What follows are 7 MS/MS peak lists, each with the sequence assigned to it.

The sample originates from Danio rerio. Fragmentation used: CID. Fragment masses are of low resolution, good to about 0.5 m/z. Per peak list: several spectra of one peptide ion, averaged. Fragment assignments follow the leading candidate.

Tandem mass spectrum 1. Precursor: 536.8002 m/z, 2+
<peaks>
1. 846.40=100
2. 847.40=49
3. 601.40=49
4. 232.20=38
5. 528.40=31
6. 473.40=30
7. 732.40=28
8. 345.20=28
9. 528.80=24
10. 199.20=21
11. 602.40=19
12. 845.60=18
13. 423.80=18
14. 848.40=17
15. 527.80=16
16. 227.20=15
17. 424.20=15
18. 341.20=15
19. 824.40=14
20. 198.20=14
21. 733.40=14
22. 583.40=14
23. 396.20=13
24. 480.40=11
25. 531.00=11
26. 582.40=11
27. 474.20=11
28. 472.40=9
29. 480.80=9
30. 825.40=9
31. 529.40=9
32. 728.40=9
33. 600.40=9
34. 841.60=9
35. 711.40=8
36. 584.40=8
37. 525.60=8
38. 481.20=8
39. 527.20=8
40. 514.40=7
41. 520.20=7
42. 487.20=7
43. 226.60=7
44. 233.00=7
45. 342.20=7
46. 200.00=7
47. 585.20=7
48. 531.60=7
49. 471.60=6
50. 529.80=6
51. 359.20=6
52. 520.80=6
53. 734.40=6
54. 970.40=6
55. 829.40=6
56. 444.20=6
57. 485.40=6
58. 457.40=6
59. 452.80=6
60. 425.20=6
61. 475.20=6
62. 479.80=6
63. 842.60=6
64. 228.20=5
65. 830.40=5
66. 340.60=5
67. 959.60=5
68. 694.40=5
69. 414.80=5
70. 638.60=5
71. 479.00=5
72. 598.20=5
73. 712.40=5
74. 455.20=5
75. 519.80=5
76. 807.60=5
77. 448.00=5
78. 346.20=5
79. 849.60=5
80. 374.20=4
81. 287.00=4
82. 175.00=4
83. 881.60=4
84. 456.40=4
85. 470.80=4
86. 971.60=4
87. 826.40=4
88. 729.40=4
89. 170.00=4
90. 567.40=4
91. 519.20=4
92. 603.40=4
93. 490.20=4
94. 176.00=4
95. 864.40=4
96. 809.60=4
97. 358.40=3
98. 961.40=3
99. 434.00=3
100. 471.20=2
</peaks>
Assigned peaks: y7 at 846.40; y7 M+1 at 847.40; y5 at 601.40; y2 at 232.20; y4 at 473.40; y6 at 732.40; y3 at 345.20; a2 at 199.20; y5 M+1 at 602.40; y7++ at 423.80; precursor-H2O++ at 527.80; b2 at 227.20; b3 at 341.20; b7-NH3 at 824.40; y6 M+1 at 733.40; b5-NH3 or y5-H2O at 583.40; y8++ at 480.40; b5-H2O at 582.40; y4 M+1 at 474.20; b4 at 472.40; b7-NH3 M+1 at 825.40; b6 at 728.40; b5 at 600.40; b7 at 841.60; b6-NH3 at 711.40; y7-NH3 at 829.40; b7 M+1 at 842.60; y8 at 959.60; b6 M+1 at 729.40
Candidates, best first:
1. ILNMQQIGR 0.99
Modified residues: none
Chemical formula: C45H81N15O13S
Calculated mass: 1071.5859 Da
Organism: Danio rerio
Order taken from the database: G8-R9

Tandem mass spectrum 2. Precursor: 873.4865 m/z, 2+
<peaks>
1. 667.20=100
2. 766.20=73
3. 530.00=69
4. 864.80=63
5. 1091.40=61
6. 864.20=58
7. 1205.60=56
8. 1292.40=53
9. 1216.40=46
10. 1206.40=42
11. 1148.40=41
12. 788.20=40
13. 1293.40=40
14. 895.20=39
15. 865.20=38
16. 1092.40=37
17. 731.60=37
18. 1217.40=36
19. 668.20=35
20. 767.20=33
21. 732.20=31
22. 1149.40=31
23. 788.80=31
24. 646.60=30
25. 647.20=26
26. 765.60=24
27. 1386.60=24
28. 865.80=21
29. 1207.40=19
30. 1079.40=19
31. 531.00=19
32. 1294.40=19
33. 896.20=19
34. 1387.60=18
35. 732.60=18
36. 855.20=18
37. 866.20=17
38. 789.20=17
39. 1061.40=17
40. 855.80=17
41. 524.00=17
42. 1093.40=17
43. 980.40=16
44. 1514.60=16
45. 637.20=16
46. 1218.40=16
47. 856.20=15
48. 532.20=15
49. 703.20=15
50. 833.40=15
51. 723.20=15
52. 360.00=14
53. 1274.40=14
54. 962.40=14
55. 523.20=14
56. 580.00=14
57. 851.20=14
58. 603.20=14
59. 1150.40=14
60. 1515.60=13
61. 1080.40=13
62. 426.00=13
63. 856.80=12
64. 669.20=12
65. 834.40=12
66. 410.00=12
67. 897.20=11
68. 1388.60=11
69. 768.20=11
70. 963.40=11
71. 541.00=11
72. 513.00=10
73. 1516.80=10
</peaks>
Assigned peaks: y6 at 667.20; y7 at 766.20; y5 at 530.00; y10 at 1091.40; precursor-H2O++ at 864.20; y12 at 1205.60; y13 at 1292.40; b13 at 1216.40; y12 M+1 at 1206.40; y11 at 1148.40; y16++ at 788.20; y13 M+1 at 1293.40; y8 at 895.20; y10 M+1 at 1092.40; y15++ at 731.60; b13 M+1 at 1217.40; y6 M+1 at 668.20; y7 M+1 at 767.20; y11 M+1 at 1149.40; y13++ at 646.60; b15 at 1386.60; b12 at 1079.40; y5 M+1 at 531.00; y8 M+1 at 896.20; b15 M+1 at 1387.60; b12-H2O at 1061.40; b11 at 980.40; b16 at 1514.60; b8-H2O at 637.20; y14++ at 703.20; b10-H2O at 833.40; y3 at 360.00; y13-H2O at 1274.40; b11-H2O at 962.40; b6-H2O at 523.20; b7-H2O at 580.00; b10 at 851.20; y12++ at 603.20; b16 M+1 at 1515.60; b12 M+1 at 1080.40; a5 at 426.00; b11-H2O M+1 at 963.40; b6 at 541.00; y5-NH3 or a6 at 513.00
Candidates, best first:
1. GIIGLSGGPVEVHGLQGR 0.99
Modified residues: none
Chemical formula: C76H128N24O23
Calculated mass: 1744.9584 Da
Order taken from the database: G1-I2, P9-V10, G14-L15, G17-R18

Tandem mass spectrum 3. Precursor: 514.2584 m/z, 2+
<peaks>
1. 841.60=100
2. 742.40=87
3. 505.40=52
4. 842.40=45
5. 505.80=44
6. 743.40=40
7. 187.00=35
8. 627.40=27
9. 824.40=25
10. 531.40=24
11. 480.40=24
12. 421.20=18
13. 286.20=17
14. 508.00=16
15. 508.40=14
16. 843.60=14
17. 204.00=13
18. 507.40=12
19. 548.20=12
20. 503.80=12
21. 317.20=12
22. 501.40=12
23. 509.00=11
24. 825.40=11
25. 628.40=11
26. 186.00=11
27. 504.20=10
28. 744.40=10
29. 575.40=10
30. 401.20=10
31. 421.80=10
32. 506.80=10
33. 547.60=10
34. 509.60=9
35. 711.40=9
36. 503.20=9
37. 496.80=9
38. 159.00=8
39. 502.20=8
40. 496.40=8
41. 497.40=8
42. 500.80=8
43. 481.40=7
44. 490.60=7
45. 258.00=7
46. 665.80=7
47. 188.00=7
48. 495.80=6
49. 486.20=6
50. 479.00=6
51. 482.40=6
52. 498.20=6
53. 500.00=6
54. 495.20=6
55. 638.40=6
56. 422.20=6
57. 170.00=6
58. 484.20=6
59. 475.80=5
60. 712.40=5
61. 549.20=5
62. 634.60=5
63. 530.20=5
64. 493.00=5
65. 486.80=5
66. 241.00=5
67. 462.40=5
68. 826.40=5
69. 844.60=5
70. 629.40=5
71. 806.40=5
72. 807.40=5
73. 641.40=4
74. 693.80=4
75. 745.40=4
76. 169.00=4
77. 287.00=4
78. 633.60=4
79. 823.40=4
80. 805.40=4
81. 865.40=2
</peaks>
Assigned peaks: y7 at 841.60; y6 at 742.40; precursor-H2O++ at 505.40; y7 M+1 at 842.40; y6 M+1 at 743.40; b2 at 187.00; y5 at 627.40; b7 at 824.40; y4 at 480.40; y7++ at 421.20; b3 at 286.20; b5 at 548.20; y3 at 317.20; b7 M+1 at 825.40; y5 M+1 at 628.40; b4 at 401.20; b6 at 711.40; a2 at 159.00; y4 M+1 at 481.40; b6 M+1 at 712.40; b5 M+1 at 549.20; b5-H2O at 530.20; b7-H2O at 806.40; b2-H2O at 169.00; y7-H2O at 823.40
Candidates, best first:
1. GEVDFYLGK 0.99
Modified residues: none
Chemical formula: C48H70N10O15
Calculated mass: 1026.5022 Da
Order taken from the database: G1-E2, G8-K9

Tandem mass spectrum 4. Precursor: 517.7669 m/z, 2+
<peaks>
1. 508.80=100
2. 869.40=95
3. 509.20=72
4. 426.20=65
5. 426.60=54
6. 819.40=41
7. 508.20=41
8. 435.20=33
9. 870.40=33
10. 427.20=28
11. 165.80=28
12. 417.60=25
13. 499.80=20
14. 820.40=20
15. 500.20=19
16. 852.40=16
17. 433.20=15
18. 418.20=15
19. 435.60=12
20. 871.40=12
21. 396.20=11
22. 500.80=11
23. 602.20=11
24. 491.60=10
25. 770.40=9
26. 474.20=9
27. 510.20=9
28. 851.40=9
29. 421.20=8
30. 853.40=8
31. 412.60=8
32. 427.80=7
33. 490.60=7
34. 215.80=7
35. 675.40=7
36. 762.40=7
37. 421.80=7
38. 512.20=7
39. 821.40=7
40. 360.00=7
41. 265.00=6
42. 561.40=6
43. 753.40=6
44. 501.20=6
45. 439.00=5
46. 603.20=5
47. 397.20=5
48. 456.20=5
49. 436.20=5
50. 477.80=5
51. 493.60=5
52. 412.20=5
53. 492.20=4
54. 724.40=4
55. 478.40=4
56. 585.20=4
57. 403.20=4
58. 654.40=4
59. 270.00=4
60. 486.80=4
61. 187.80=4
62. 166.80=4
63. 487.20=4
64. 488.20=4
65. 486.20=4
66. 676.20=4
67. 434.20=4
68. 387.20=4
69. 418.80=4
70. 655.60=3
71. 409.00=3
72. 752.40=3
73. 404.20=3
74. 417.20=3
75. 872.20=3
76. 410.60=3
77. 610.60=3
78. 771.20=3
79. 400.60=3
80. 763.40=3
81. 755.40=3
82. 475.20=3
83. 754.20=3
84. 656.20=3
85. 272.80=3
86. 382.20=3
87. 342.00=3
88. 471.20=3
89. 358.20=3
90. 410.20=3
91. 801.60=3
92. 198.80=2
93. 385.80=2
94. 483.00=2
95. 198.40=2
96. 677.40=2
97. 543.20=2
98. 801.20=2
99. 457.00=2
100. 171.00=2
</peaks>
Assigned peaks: precursor-H2O++ at 508.80; b9 at 869.40; y8 at 819.40; b9++ at 435.20; b9 M+1 at 870.40; y8 M+1 at 820.40; b9-NH3 at 852.40; y4 at 433.20; b6 at 602.20; b8 at 770.40; b5 at 474.20; b9-H2O at 851.40; b9-NH3 M+1 at 853.40; y6 at 675.40; y7 at 762.40; y5 at 561.40; b8-NH3 at 753.40; b6 M+1 at 603.20; b5-H2O at 456.20; b6-NH3 at 585.20; y4 M+1 at 434.20; b8-H2O at 752.40; y7 M+1 at 763.40; b5 M+1 at 475.20
Candidates, best first:
1. NTGSNKPAVF 0.99
Modified residues: none
Chemical formula: C45H71N13O15
Calculated mass: 1033.5193 Da
Order taken from the database: N1-T2, P7-A8

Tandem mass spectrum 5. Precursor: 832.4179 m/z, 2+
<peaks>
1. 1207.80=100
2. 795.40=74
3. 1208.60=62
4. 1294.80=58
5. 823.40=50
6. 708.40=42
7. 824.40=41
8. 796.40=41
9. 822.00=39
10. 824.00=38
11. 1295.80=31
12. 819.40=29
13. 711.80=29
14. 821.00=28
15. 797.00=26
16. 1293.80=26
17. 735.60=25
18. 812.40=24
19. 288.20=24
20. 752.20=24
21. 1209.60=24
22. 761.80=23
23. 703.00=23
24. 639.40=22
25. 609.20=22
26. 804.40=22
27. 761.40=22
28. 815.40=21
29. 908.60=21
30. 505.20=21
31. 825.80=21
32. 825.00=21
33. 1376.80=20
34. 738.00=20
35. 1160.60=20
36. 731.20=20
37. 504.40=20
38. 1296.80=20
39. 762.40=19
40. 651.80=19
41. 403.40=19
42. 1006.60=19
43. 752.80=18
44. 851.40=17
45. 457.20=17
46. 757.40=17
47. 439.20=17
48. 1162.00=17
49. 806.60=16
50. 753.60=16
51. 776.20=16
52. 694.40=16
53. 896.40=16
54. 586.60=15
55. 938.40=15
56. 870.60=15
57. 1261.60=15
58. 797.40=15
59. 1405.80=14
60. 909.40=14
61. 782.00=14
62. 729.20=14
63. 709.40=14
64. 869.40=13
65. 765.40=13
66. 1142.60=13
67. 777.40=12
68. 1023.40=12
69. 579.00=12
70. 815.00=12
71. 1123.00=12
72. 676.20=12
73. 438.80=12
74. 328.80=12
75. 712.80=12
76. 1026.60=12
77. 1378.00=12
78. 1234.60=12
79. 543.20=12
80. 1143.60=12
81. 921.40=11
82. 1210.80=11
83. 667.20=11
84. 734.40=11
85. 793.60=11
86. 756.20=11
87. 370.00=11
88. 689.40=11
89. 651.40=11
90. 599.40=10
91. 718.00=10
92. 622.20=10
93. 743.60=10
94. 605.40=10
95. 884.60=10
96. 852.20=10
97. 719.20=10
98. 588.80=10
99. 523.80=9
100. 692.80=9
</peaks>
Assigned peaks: y11 at 1207.80; y7 at 795.40; y12 at 1294.80; precursor-H2O++ at 823.40; y6 at 708.40; y7 M+1 at 796.40; y12 M+1 at 1295.80; y15++ at 797.00; y2 at 288.20; y14++ at 761.40; y8 at 908.60; b12 at 1160.60; y4 at 504.40; y3 at 403.40; b5 at 457.20; b5-H2O at 439.20; b13 at 1261.60; y8 M+1 at 909.40; y6 M+1 at 709.40; b9 at 869.40; b12-H2O at 1142.60; y9 at 1023.40; y5 at 651.40
Candidates, best first:
1. AAVQSPSDISGFTDLR 0.99
Modified residues: none
Chemical formula: C71H114N20O26
Calculated mass: 1662.8213 Da
Organism: Danio rerio
Order taken from the database: V3-Q4, P6-S7, L15-R16

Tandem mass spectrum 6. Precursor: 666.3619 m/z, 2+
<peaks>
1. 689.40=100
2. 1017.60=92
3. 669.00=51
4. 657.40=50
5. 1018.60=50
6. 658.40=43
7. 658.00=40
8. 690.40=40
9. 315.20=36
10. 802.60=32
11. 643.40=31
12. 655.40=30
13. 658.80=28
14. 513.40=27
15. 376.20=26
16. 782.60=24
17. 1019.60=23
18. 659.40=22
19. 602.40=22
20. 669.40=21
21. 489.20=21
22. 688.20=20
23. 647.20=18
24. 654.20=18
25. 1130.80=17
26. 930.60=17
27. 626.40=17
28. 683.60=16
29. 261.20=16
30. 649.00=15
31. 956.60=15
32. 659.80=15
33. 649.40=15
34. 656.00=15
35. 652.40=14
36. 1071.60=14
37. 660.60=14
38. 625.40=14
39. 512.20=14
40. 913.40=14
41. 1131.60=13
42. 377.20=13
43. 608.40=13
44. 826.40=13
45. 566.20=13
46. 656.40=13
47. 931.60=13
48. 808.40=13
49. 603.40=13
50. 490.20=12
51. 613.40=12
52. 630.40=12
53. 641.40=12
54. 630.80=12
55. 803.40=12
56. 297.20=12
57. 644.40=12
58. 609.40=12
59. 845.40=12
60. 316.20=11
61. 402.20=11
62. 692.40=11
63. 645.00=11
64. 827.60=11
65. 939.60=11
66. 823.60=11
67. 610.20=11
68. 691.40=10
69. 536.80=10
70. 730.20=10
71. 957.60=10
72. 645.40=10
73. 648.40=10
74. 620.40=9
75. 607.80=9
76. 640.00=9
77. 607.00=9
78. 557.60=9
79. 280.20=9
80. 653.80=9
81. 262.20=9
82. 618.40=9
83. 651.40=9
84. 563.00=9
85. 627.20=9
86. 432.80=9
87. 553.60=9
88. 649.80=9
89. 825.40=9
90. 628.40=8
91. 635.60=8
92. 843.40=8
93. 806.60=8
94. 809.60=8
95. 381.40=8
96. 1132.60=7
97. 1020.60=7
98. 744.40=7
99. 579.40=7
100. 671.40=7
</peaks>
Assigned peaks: y7 at 689.40; y10 at 1017.60; precursor-H2O++ at 657.40; y10 M+1 at 1018.60; y7 M+1 at 690.40; b3 at 315.20; y8 at 802.60; b6 at 643.40; y4 at 376.20; y6 at 602.40; y5 at 489.20; y11 at 1130.80; y9 at 930.60; b6-NH3 at 626.40; y3 at 261.20; b9 at 956.60; b10 at 1071.60; b6-H2O at 625.40; b5-H2O at 512.20; y9 M+1 at 931.60; y8 M+1 at 803.40; b3-H2O at 297.20; b6 M+1 at 644.40; b4 at 402.20; b9-NH3 at 939.60; b9 M+1 at 957.60; b8 at 843.40; y7-H2O at 671.40
Candidates, best first:
1. NSISQISLLDGGK 0.99
Modified residues: none
Chemical formula: C56H98N16O21
Calculated mass: 1330.7092 Da
Order taken from the database: N1-S2, G11-K13

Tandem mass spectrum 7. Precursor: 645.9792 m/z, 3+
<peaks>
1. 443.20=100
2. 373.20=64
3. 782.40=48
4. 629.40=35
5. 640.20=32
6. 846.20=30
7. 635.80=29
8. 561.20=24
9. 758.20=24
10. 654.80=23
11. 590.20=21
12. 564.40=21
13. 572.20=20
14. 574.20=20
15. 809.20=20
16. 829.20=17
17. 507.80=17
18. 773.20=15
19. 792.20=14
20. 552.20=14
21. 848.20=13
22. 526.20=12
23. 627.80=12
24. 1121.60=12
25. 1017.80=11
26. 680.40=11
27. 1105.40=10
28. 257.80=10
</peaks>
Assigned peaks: y3 at 373.20; b15++ at 782.40; y6 at 629.40; precursor-H2O+++ at 640.20; b10++ at 561.20; y7 at 758.20; b12++ at 654.80; b11++ at 590.20; y11++ at 564.40; y5 at 572.20; b7 at 809.20; y10++ at 507.80; y15++ or b15-H2O++ at 773.20; b7-NH3 at 792.20; b10-H2O++ at 552.20; b9++ at 526.20; b10 at 1121.60
Candidates, best first:
1. EVYM[Oxidation]GNVLQAGEGQAPTR 0.90
Modified residues: oxidation on M4
Chemical formula: C81H130N24O29S
Calculated mass: 1934.9156 Da
Organism: Danio rerio
Order taken from the database: E1-V7, Q14-A15, P16-R18